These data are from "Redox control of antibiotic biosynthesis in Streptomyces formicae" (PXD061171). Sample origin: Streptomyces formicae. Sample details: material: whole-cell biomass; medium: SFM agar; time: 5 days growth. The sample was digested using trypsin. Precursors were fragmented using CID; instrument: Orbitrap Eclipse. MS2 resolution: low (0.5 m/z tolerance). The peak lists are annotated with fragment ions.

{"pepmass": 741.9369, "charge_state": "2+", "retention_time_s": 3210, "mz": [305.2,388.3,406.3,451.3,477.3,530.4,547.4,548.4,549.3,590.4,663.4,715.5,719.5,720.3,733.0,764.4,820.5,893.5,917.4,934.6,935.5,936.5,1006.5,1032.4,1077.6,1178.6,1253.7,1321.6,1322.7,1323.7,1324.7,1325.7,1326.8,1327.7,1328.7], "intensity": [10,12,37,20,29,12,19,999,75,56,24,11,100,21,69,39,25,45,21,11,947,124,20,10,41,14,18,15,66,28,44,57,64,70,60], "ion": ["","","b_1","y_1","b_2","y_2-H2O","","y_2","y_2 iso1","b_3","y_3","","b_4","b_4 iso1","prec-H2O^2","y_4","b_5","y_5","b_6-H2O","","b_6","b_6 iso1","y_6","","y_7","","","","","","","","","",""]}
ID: (tmtpro)-TALETDPK(tmtpro), 99%
Modifications: a TMTpro tag on the N-terminus and a TMTpro tag on K8; Monoisotopic mass: 1481.8587 Da; Explained intensity: 84%; Backbone bonds with an ion: 7 of 7; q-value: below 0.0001; Source protein: Pyruvate dehydrogenase E1 component beta subunit (KY5_4134, A0A291QC07); Location: 18-25; Organism: Streptomyces formicae